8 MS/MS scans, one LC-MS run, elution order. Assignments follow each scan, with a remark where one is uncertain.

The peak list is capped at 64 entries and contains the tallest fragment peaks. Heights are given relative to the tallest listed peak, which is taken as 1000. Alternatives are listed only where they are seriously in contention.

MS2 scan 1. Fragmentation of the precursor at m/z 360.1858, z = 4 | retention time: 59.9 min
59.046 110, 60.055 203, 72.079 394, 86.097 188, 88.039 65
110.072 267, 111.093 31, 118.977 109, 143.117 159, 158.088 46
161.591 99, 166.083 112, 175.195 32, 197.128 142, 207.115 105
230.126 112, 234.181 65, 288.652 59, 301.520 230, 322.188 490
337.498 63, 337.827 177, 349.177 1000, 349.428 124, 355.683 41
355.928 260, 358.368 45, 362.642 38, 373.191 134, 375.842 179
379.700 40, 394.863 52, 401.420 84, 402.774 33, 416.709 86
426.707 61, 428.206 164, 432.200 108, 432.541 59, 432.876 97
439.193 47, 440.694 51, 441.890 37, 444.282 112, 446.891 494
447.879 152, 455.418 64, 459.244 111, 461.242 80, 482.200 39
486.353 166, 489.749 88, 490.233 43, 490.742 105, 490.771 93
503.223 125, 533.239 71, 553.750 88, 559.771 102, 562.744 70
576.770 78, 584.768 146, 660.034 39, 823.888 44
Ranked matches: unknown
Neutral mass: 1436.714 Da

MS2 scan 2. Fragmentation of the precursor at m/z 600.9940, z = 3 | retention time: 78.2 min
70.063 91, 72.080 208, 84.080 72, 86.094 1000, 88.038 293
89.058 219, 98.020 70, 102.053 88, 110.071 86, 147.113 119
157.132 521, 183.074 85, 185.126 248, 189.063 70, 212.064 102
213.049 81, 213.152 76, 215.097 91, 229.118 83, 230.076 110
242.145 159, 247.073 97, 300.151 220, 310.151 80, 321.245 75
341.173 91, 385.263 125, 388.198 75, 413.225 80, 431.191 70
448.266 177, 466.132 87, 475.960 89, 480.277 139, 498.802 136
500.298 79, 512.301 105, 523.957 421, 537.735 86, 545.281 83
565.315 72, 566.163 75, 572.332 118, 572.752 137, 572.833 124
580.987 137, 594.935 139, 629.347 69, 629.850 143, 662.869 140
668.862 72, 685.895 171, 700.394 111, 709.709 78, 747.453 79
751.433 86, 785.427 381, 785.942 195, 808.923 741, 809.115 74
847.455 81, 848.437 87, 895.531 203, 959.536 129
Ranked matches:
1. ALDMLNFTPLN[+0.9840]GKPIR: medium, 70%
Neutral mass: 1799.960 Da
Fragment annotation:
70.063 91 [immonium P], 72.080 208 [?], 84.080 72 [immonium K-NH3], 86.094 1000 [immonium L/I], 88.038 293 [immonium D]
89.058 219 [?], 98.020 70 [?], 102.053 88 [?], 110.071 86 [?], 147.113 119 [?]
157.132 521 [a2], 183.074 85 [?], 185.126 248 [b2], 189.063 70 [?], 212.064 102 [?]
213.049 81 [?], 213.152 76 [?], 215.097 91 [?], 229.118 83 [?], 230.076 110 [?]
242.145 159 [?], 247.073 97 [?], 300.151 220 [b3], 310.151 80 [?], 321.245 75 [?]
341.173 91 [?], 385.263 125 [?], 388.198 75 [?], 413.225 80 [?], 431.191 70 [b4]
448.266 177 [y8^2+], 466.132 87 [?], 475.960 89 [?], 480.277 139 [?], 498.802 136 [y9^2+]
500.298 79 [?], 512.301 105 [?], 523.957 421 [?], 537.735 86 [?], 545.281 83 [?]
565.315 72 [?], 566.163 75 [?], 572.332 118 [y10^2+], 572.752 137 [?], 572.833 124 [y10^2+ iso1]
580.987 137 [?], 594.935 139 [?], 629.347 69 [y11^2+], 629.850 143 [?], 662.869 140 [?]
668.862 72 [?], 685.895 171 [y12^2+], 700.394 111 [?], 709.709 78 [?], 747.453 79 [?]
751.433 86 [?], 785.427 381 [?], 785.942 195 [?], 808.923 741 [y14^2+], 809.115 74 [?]
847.455 81 [?], 848.437 87 [?], 895.531 203 [y8], 959.536 129 [?]

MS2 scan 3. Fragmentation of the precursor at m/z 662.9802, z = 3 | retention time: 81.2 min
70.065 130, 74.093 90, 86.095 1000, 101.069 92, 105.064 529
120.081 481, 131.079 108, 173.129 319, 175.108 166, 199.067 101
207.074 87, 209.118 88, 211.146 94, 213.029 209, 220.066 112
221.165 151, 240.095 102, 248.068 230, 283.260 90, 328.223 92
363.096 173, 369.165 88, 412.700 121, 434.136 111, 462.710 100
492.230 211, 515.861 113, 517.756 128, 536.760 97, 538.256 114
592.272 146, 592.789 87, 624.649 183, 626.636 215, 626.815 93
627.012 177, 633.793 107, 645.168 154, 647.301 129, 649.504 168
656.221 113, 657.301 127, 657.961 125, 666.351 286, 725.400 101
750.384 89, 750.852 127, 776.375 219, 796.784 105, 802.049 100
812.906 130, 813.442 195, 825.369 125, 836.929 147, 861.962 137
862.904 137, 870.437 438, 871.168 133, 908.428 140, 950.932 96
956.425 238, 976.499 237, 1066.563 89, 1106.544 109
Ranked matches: unknown
Neutral mass: 1985.919 Da

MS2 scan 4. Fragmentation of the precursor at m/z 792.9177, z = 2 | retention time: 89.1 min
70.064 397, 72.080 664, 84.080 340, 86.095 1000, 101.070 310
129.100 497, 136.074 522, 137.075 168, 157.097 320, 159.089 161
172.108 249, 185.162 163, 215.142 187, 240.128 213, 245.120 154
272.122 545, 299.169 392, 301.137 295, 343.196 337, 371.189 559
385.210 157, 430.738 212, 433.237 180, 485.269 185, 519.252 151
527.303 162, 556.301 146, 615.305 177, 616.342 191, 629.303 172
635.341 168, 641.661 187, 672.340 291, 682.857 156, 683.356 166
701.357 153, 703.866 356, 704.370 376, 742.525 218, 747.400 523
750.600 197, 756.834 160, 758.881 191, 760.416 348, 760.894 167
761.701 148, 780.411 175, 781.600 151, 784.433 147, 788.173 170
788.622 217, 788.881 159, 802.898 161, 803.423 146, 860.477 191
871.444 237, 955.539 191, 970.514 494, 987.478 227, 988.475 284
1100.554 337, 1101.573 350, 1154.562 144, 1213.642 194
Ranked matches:
1. GVDVILDSIGASYFK with an M+1 precursor: high, 99%
Chemical formula: C73H114N16O23
Bond coverage: 7 of 14
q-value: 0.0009
Neutral mass: 1583.821 Da (M+1 peak)
Fragment annotation:
70.064 397 [?], 72.080 664 [immonium V], 84.080 340 [immonium K-NH3], 86.095 1000 [immonium L/I], 101.070 310 [?]
129.100 497 [a2], 136.074 522 [immonium Y], 137.075 168 [?], 157.097 320 [b2], 159.089 161 [?]
172.108 249 [?], 185.162 163 [?], 215.142 187 [?], 240.128 213 [?], 245.120 154 [?]
272.122 545 [b3], 299.169 392 [?], 301.137 295 [?], 343.196 337 [a4], 371.189 559 [b4]
385.210 157 [?], 430.738 212 [?], 433.237 180 [?], 485.269 185 [?], 519.252 151 [?]
527.303 162 [?], 556.301 146 [?], 615.305 177 [y5], 616.342 191 [?], 629.303 172 [?]
635.341 168 [?], 641.661 187 [?], 672.340 291 [y6], 682.857 156 [?], 683.356 166 [?]
701.357 153 [?], 703.866 356 [?], 704.370 376 [?], 742.525 218 [?], 747.400 523 [?]
750.600 197 [?], 756.834 160 [?], 758.881 191 [?], 760.416 348 [?], 760.894 167 [?]
761.701 148 [?], 780.411 175 [?], 781.600 151 [?], 784.433 147 [?], 788.173 170 [?]
788.622 217 [?], 788.881 159 [?], 802.898 161 [?], 803.423 146 [?], 860.477 191 [?]
871.444 237 [?], 955.539 191 [?], 970.514 494 [?], 987.478 227 [y9], 988.475 284 [y9 iso1]
1100.554 337 [y10], 1101.573 350 [?], 1154.562 144 [?], 1213.642 194 [y11]

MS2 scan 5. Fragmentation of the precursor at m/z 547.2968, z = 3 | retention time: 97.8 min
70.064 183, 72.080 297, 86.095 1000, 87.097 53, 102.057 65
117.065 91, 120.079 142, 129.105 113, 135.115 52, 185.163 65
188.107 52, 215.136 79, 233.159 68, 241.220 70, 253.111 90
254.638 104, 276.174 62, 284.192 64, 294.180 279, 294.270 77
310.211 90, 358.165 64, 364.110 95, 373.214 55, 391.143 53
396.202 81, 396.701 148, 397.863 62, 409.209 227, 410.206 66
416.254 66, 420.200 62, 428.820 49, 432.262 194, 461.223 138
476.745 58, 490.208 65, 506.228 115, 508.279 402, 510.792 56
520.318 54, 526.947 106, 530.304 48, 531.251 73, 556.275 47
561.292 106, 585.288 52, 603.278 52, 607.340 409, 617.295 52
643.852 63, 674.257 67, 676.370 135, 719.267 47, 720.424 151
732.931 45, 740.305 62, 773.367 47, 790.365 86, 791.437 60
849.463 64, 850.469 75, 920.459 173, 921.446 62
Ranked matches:
1. LFK[+43.0058]PFDELVVDFK: medium, 65%
2. [+43.0058]-LFKPFDELVVDFK: very low, 25%
The doubt is over which residue is modified.
Neutral mass: 1638.869 Da
Fragment annotation (top candidate):
70.064 183 [immonium P], 72.080 297 [immonium V], 86.095 1000 [immonium L/I], 87.097 53 [immonium L/I iso1], 102.057 65 [?]
117.065 91 [?], 120.079 142 [immonium F], 129.105 113 [?], 135.115 52 [?], 185.163 65 [?]
188.107 52 [?], 215.136 79 [?], 233.159 68 [a2], 241.220 70 [?], 253.111 90 [?]
254.638 104 [y4^2+], 276.174 62 [?], 284.192 64 [?], 294.180 279 [y2], 294.270 77 [?]
310.211 90 [?], 358.165 64 [?], 364.110 95 [?], 373.214 55 [?], 391.143 53 [?]
396.202 81 [b6^2+], 396.701 148 [?], 397.863 62 [?], 409.209 227 [y3], 410.206 66 [?]
416.254 66 [?], 420.200 62 [?], 428.820 49 [?], 432.262 194 [b3], 461.223 138 [?]
476.745 58 [?], 490.208 65 [?], 506.228 115 [?], 508.279 402 [y4], 510.792 56 [?]
520.318 54 [?], 526.947 106 [?], 530.304 48 [?], 531.251 73 [internal K[+43.0058]PFD], 556.275 47 [y9^2+]
561.292 106 [?], 585.288 52 [?], 603.278 52 [?], 607.340 409 [y5], 617.295 52 [?]
643.852 63 [?], 674.257 67 [?], 676.370 135 [b5], 719.267 47 [?], 720.424 151 [y6]
732.931 45 [?], 740.305 62 [?], 773.367 47 [?], 790.365 86 [?], 791.437 60 [?]
849.463 64 [y7], 850.469 75 [?], 920.459 173 [b7], 921.446 62 [?]

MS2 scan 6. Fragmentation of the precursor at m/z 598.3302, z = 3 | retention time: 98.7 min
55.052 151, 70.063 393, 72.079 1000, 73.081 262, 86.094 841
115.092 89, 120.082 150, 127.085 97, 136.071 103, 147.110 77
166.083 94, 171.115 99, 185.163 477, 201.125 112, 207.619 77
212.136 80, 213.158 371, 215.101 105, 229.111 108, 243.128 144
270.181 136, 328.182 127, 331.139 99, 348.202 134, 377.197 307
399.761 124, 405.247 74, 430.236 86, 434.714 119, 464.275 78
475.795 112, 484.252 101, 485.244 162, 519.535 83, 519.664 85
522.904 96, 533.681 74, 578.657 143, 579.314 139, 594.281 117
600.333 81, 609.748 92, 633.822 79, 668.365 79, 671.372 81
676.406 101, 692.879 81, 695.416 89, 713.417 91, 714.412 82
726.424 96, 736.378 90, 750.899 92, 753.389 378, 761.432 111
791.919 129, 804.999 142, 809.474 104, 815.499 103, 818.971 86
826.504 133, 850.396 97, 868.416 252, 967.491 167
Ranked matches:
1. LVDIK[+43.0058]TIVDPTNFFK: low, 40%
Neutral mass: 1791.969 Da
Fragment annotation:
55.052 151 [?], 70.063 393 [immonium P], 72.079 1000 [immonium V], 73.081 262 [?], 86.094 841 [immonium L/I]
115.092 89 [?], 120.082 150 [immonium F], 127.085 97 [?], 136.071 103 [?], 147.110 77 [?]
166.083 94 [?], 171.115 99 [?], 185.163 477 [a2], 201.125 112 [?], 207.619 77 [?]
212.136 80 [?], 213.158 371 [b2], 215.101 105 [internal VD], 229.111 108 [?], 243.128 144 [?]
270.181 136 [?], 328.182 127 [b3], 331.139 99 [?], 348.202 134 [b6-H2O^2+], 377.197 307 [y6^2+]
399.761 124 [?], 405.247 74 [b7-NH3^2+], 430.236 86 [?], 434.714 119 [y7^2+], 464.275 78 [?]
475.795 112 [?], 484.252 101 [y8^2+], 485.244 162 [?], 519.535 83 [?], 519.664 85 [?]
522.904 96 [?], 533.681 74 [?], 578.657 143 [?], 579.314 139 [?], 594.281 117 [?]
600.333 81 [?], 609.748 92 [?], 633.822 79 [?], 668.365 79 [b12-NH3^2+], 671.372 81 [?]
676.406 101 [?], 692.879 81 [?], 695.416 89 [b6-H2O], 713.417 91 [b6], 714.412 82 [?]
726.424 96 [?], 736.378 90 [y6-NH3], 750.899 92 [?], 753.389 378 [y6], 761.432 111 [?]
791.919 129 [?], 804.999 142 [?], 809.474 104 [b7-NH3], 815.499 103 [?], 818.971 86 [?]
826.504 133 [b7], 850.396 97 [y7-H2O], 868.416 252 [y7], 967.491 167 [y8]

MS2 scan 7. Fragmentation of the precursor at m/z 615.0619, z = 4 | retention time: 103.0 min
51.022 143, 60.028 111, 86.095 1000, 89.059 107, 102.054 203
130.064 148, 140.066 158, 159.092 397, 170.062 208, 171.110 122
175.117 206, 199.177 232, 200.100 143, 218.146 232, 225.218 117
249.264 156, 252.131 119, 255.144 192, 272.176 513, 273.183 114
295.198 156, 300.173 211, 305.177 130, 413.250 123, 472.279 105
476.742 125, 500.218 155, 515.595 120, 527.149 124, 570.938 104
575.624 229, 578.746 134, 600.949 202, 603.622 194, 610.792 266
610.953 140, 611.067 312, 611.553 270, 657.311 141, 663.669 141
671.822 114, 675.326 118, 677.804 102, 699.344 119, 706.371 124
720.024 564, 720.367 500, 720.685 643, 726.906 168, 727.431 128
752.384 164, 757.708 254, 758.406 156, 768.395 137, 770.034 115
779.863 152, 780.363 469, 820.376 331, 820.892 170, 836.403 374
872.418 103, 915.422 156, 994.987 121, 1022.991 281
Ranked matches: unassigned
Neutral mass: 2456.218 Da

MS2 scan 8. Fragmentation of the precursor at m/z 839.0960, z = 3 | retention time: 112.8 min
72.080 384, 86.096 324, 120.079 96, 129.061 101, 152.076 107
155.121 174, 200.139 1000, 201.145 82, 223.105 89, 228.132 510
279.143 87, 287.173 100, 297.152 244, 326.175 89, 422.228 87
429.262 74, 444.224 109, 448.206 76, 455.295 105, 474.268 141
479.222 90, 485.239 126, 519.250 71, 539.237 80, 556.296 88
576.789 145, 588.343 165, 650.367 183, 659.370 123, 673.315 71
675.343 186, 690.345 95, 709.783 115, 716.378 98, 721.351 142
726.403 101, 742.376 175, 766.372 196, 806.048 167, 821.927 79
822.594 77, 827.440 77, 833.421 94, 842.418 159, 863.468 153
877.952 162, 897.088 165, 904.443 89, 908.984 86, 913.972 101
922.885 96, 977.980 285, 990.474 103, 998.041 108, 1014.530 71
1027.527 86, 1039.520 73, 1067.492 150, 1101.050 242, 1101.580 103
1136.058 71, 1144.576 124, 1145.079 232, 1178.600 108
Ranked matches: no confident match
Neutral mass: 2514.266 Da

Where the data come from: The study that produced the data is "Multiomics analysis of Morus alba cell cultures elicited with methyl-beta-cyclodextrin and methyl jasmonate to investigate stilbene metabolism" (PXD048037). The origin of the sample is Morus alba. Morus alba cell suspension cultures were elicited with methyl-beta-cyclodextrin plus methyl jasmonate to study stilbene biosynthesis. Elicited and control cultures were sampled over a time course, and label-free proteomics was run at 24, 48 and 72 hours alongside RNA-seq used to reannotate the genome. Conditions of this sample: material: suspension culture cells; extract: total protein, phenol extraction, tryptic digest. For digestion, trypsin was used. The spectra come from 6550 iFunnel Q-TOF LC/MS, and fragmentation was by CID.